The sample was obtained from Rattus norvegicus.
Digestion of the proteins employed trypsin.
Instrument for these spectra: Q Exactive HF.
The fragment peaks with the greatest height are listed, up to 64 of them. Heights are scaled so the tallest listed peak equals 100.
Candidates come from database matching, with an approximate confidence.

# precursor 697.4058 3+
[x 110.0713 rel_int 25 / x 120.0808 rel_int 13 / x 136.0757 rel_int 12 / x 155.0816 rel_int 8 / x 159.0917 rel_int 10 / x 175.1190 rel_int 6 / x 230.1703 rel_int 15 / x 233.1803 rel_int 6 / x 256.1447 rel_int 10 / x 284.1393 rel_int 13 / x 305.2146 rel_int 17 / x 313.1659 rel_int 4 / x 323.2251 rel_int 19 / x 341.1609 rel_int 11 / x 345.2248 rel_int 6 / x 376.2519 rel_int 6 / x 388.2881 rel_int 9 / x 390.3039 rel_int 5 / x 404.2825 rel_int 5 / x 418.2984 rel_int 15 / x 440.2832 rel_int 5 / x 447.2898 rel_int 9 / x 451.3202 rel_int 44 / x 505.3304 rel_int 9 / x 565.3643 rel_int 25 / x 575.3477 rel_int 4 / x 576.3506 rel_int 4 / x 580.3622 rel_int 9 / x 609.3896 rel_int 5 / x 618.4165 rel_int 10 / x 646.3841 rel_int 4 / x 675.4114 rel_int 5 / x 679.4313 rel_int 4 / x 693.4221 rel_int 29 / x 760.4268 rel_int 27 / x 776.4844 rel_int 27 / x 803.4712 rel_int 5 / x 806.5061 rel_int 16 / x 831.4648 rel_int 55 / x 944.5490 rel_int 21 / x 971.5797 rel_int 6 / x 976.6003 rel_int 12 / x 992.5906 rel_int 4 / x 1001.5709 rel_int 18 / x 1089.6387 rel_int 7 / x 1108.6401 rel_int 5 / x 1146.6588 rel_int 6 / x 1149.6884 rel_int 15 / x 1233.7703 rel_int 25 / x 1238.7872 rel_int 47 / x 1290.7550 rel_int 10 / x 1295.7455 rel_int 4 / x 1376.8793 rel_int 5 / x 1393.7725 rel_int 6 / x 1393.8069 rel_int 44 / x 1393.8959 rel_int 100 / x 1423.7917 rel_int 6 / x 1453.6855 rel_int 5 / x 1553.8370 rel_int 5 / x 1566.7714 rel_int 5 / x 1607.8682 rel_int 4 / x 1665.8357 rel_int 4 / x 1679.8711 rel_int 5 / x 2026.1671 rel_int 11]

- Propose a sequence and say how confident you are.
  [+304.2071]-AAQANAIGPWIQNK[+304.2071] (99%)

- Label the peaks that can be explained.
  159.09 is Imm-W | 305.21 is intact tag | 341.16 is int. GPW | 376.25 is b1+ | 447.29 is b2+ | 451.32 is y1+ | 565.36 is y2+ | 575.35 is b3+ | 646.38 is b4+ | 675.41 is y3-H2O+ | 693.42 is y3+ | 760.43 is b5+ | 803.47 is a6+ | 806.51 is y4+ | 831.46 is b6+ | 944.55 is b7+ | 992.59 is y5+ | 1001.57 is b8+ | 1089.64 is y6+ | 1146.66 is y7+